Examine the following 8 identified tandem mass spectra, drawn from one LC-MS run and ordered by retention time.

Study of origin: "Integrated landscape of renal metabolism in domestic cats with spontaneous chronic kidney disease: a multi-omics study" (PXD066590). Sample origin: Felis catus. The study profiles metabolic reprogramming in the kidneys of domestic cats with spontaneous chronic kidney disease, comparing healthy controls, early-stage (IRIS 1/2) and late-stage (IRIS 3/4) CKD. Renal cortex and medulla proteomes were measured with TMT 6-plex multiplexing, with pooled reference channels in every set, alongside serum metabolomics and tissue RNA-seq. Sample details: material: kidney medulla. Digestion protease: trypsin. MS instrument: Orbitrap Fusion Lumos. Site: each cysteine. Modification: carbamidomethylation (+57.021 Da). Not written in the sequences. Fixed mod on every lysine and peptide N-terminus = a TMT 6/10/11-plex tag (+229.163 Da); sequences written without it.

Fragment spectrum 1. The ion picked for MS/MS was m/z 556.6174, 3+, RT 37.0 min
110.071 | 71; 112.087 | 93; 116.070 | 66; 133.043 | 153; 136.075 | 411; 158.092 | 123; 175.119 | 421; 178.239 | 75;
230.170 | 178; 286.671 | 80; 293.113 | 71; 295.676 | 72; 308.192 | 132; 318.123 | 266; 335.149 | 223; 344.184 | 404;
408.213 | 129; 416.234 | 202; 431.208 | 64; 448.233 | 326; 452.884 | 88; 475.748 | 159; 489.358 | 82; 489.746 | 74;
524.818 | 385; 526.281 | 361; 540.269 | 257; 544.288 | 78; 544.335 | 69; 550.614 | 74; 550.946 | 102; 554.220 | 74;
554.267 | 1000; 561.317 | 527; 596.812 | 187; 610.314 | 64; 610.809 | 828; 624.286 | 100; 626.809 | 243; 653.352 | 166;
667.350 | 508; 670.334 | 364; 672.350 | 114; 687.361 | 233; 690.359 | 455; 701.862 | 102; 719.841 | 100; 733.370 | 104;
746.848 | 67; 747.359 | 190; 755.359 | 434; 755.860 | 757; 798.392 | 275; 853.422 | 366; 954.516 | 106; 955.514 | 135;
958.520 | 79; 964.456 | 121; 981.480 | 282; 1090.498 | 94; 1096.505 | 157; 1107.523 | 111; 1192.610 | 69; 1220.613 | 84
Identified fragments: 175.119 y_1 | 335.149 y_2 | 448.233 y_3 | 561.317 y_4 | 690.359 y_5 | 853.422 y_6 | 981.480 y_7 | 1096.505 y_8 | 626.809 y_9(2+) | 416.234 b_2 | 286.671 b_3(2+) | 687.361 b_4 | 344.184 b_4(2+) | 408.213 b_5(2+) | 489.746 b_6(2+) | 1107.523 b_7 | 554.267 b_7(2+) | 1220.613 b_8 | 610.809 b_8(2+) | 667.350 b_9(2+) | 747.359 b_10(2+) | 158.092 y_1-NH3 | 318.123 y_2-NH3 | 431.208 y_3-NH3 | 544.288 y_4-NH3 | 672.350 y_5-H2O | 964.456 y_7-NH3 | 670.334 b_4-NH3 | 798.392 b_5-NH3 | 1090.498 b_7-NH3 | 544.335 a_3 | 1192.610 a_8 | 550.614 precursor-H2O(3+) | 550.946 precursor-NH3(3+) | 293.113 int YE | 112.087 R-NH3 immonium | 133.043 C(cam) immonium | 136.075 Y immonium | 230.170 tag ion
Ranking:
  ADRDQYELLCR (99%)
Chemical formula: C67[13C]4H115N20[15N]O23S; Monoisotopic mass: 1666.8300 Da; From protein: Serotransferrin (TF, A0ABI7XZV6); Position in protein: 242-252; Residues the ladder does not order: A1-D2

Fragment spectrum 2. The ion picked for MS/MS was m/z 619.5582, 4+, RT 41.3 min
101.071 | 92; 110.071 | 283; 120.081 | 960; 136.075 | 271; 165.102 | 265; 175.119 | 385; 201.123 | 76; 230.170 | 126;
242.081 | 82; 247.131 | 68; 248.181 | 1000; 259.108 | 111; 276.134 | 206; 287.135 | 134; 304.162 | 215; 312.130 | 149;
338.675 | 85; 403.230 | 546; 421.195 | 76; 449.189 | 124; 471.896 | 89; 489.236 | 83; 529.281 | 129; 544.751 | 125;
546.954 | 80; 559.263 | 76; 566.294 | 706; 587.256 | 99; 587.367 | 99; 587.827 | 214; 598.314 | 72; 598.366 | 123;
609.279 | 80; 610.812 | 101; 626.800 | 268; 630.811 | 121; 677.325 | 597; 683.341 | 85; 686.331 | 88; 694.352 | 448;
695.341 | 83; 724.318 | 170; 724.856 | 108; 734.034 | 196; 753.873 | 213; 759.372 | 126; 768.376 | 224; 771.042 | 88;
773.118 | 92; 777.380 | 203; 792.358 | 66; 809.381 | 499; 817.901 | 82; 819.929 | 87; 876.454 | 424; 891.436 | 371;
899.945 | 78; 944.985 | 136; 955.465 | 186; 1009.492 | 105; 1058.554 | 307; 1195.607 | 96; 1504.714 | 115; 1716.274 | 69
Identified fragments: 175.119 y_1 | 304.162 y_2 | 403.230 y_3 | 566.294 y_4 | 694.352 y_5 | 809.381 y_6 | 1009.492 y_8 | 626.800 b_9(2+) | 683.341 b_10(2+) | 777.380 b_12(2+) | 891.436 b_14(2+) | 955.465 b_15(2+) | 287.135 y_2-NH3 | 677.325 y_5-NH3 | 338.675 y_5-H2O(2+) | 792.358 y_6-NH3 | 724.856 b_11-H2O(2+) | 768.376 b_12-H2O(2+) | 201.123 int SL | 312.130 int SSH | 449.189 int SSHH | 101.071 Q immonium | 110.071 H immonium | 120.081 F immonium | 136.075 Y immonium | 230.170 tag ion
Ranking:
  FQSSHHPSDITSLDQYVER (99%)
Chemical formula: C105[13C]4H164N29[15N]O36; Monoisotopic mass: 2474.2029 Da; From protein: Histidine kinase/HSP90-like ATPase domain-containing protein (HSP90B1, A0ABI7Y6C6); Position in protein: 512-530; Residues the ladder does not order: F1-D9

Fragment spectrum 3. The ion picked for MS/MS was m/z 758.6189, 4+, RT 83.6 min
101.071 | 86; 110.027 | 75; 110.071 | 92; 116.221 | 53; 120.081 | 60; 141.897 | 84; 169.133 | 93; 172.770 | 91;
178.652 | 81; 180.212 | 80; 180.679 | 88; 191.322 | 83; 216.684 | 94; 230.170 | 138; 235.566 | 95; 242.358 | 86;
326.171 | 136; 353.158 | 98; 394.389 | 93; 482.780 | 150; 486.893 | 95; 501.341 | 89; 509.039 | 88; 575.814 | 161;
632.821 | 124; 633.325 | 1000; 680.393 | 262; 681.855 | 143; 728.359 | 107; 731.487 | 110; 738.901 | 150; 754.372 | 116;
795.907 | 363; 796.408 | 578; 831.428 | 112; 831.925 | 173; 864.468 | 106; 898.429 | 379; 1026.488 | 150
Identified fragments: 898.429 y_9 | 1026.488 y_10 | 482.780 b_4(2+) | 575.814 b_6(2+) | 633.325 b_7(2+) | 681.855 b_8(2+) | 795.907 b_10(2+) | 831.428 b_11(2+) | 326.171 int DPL | 101.071 Q immonium | 110.071 H immonium | 120.081 F immonium | 230.170 tag ion | 796.408 b_10(2+)+i | 831.925 b_11(2+)+i
Ranking:
  KFDDGEDPLDAESQQGGGGNPFHR (90%)
Chemical formula: C124[13C]8H197N35[15N]2O45; Monoisotopic mass: 3030.4473 Da; From protein: DnaJ homolog subfamily C member 3 (DNAJC3, A0ABI7Y6E4); Position in protein: 457-480; Residues the ladder does not order: K1-D4, G5-E6, L9-D10, E12-Q14, G16-R24

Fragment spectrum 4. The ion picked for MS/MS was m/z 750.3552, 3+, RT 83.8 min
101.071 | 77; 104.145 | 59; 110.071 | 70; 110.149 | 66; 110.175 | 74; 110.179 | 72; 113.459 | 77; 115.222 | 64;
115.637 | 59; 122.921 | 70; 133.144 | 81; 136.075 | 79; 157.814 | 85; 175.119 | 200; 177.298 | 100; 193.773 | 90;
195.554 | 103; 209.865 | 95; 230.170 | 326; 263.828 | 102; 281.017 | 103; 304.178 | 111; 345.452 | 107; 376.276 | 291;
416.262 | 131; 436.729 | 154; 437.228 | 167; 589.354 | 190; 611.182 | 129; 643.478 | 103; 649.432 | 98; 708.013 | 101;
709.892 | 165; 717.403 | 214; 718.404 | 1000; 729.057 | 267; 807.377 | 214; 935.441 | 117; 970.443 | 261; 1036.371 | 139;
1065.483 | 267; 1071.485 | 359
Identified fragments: 175.119 y_1 | 416.262 y_3 | 807.377 y_7 | 970.443 y_8 | 1071.485 y_9 | 589.354 b_3 | 1065.483 b_8 | 101.071 Q immonium | 136.075 Y immonium | 230.170 tag ion
Ranking:
  YPVCGSDGITYSSGCQLR (90%)
Chemical formula: C92[13C]4H150N25[15N]O32S2; Monoisotopic mass: 2248.0455 Da; From protein: Insulin like growth factor binding protein 7 (IGFBP7, A0ABI7VZ35); Position in protein: 117-134; Residues the ladder does not order: Y1-V3, C4-G8, S12-C15, Q16-L17

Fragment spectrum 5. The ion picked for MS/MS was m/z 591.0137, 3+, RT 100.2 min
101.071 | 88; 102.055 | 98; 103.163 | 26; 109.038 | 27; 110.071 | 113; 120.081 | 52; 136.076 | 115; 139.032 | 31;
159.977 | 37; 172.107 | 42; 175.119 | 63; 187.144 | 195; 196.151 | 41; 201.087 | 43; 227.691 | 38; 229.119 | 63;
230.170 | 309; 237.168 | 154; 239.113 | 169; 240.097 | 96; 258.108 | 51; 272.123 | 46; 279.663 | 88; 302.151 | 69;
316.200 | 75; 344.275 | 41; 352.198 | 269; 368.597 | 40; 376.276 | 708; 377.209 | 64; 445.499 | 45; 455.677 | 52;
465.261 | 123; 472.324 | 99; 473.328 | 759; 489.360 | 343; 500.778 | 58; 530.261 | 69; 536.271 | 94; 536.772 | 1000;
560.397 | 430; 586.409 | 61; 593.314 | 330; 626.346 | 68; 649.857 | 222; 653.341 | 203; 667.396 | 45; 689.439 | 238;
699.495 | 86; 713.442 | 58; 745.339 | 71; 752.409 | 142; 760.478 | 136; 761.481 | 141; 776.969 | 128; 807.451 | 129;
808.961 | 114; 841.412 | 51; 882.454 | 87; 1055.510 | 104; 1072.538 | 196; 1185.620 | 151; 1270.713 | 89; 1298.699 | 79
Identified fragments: 376.276 y_1 | 473.328 y_2 | 237.168 y_2(2+) | 586.409 y_3 | 699.495 y_4 | 279.663 b_3(2+) | 1072.538 b_7 | 536.772 b_7(2+) | 1185.620 b_8 | 593.314 b_8(2+) | 1298.699 b_9 | 649.857 b_9(2+) | 841.412 b_5-NH3 | 1055.510 b_7-NH3 | 1270.713 a_9 | 229.119 int DL | 230.170 tag ion
Ranking:
  GRDWNVDLIPK (99%)
Chemical formula: C75[13C]8H133N19[15N]2O21; Monoisotopic mass: 1770.0194 Da; From protein: Rab GDP dissociation inhibitor (GDI2, A0ABI7Y7N5); Position in protein: 69-79; Residues the ladder does not order: G1-D3, W4-D7

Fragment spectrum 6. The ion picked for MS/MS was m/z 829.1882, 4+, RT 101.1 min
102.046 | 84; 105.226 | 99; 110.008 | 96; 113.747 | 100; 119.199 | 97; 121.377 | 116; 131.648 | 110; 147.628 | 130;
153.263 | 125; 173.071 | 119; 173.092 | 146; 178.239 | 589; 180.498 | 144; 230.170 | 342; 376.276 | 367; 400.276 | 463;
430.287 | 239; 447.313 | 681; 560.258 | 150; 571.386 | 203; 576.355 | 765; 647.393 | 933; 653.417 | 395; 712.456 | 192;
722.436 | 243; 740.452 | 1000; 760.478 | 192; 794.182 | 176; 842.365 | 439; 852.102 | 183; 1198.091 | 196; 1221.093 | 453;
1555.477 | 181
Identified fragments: 376.276 y_1 | 447.313 y_2 | 576.355 y_3 | 647.393 y_4 | 760.478 y_5 | 400.276 b_2 | 653.417 b_5 | 740.452 b_6 | 1221.093 b_22(2+) | 430.287 y_2-NH3 | 722.436 b_6-H2O | 712.456 a_6 | 560.258 int PHHTS | 230.170 tag ion
Ranking:
  GLPVGSPPDSVVSPHHTSEDSELIAEAK (90%)
Chemical formula: C139[13C]8H235N35[15N]2O49; Monoisotopic mass: 3312.7243 Da; From protein: Utrophin (UTRN, A0ABI7X2K6); Position in protein: 3296-3323; Residues the ladder does not order: G1-L2, P3-G5, P7-E22

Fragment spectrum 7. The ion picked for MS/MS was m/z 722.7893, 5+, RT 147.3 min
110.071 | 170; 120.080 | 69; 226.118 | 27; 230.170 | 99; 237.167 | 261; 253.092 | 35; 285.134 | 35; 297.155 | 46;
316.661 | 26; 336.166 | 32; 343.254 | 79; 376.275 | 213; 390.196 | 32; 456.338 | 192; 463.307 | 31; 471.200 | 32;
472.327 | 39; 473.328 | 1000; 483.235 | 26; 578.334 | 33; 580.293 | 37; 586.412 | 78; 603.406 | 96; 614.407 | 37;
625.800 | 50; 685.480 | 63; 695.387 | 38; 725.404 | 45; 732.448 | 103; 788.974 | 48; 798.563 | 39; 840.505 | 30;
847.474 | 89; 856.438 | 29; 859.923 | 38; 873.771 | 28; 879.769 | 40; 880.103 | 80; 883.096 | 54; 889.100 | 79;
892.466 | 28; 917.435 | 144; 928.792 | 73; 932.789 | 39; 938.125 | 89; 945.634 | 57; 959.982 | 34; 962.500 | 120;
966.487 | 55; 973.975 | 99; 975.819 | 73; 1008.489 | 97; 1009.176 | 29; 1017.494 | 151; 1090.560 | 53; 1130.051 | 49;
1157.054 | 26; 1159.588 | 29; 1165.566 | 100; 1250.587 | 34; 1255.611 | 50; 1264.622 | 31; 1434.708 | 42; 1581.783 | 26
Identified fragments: 376.275 y_1 | 473.328 y_2 | 237.167 y_2(2+) | 586.412 y_3 | 685.480 y_4 | 798.563 y_5 | 945.634 y_6 | 788.974 y_12(2+) | 343.254 b_1 | 456.338 b_2 | 603.406 b_3 | 732.448 b_4 | 847.474 b_5 | 962.500 b_6 | 1090.560 b_7 | 1250.587 b_8 | 1434.708 b_10 | 1581.783 b_11 | 859.923 b_12(2+) | 917.435 b_13(2+) | 973.975 b_14(2+) | 1017.494 b_15(2+) | 1130.051 b_17(2+) | 1165.566 b_18(2+) | 1264.622 b_20(2+) | 889.100 b_21(3+) | 938.125 b_22(3+) | 975.819 b_23(3+) | 1008.489 b_15-H2O(2+) | 1157.054 b_18-NH3(2+) | 1255.611 b_20-H2O(2+) | 226.118 int PQ | 253.092 int HD | 285.134 int FH | 297.155 int PQA | 336.166 int PTH | 471.200 int AFHD | 483.235 int PTHF | 695.387 int PTHFLV | 110.071 H immonium | 120.080 F immonium | 230.170 tag ion
Ranking:
  IIFEDDQCLAFHDISPQAPTHFLVIPK (99%)
Chemical formula: C162[13C]8H259N37[15N]2O45S; Monoisotopic mass: 3608.9107 Da; Residues the ladder does not order: L9-A10, P16-Q17, P19-T20

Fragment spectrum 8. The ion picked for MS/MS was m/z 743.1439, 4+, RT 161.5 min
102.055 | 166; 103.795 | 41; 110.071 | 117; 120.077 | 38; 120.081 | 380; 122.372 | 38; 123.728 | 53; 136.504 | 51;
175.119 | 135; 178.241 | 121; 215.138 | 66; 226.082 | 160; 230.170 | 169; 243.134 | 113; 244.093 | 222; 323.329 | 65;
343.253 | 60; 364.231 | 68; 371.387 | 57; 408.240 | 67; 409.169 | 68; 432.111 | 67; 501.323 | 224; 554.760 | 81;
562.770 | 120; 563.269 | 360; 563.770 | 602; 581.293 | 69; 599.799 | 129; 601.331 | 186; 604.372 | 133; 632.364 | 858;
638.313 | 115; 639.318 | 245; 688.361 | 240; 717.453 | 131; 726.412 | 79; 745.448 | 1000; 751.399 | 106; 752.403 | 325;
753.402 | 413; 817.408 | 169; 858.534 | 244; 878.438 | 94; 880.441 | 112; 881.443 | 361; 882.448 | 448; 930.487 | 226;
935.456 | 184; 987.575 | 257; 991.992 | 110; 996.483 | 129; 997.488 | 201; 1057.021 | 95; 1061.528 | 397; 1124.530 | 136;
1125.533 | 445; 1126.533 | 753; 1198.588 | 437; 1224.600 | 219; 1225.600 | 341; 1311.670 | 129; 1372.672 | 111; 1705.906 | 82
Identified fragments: 175.119 y_1 | 601.331 y_5 | 688.361 y_6 | 817.408 y_7 | 930.487 y_8 | 1061.528 y_9 | 1198.588 y_10 | 599.799 y_10(2+) | 1311.670 y_11 | 935.456 y_16(2+) | 991.992 y_17(2+) | 343.253 b_1 | 501.323 b_3 | 632.364 b_4 | 745.448 b_5 | 858.534 b_6 | 987.575 b_7 | 604.372 a_4 | 717.453 a_5 | 102.055 E immonium | 110.071 H immonium | 230.170 tag ion
Ranking:
  ITGMLLEIDNSELLHMLESPESLR (99%)
Chemical formula: C126[13C]4H218N31[15N]O42S2; Monoisotopic mass: 2968.5452 Da; Residues the ladder does not order: T2-G3, D9-L13, P20-L23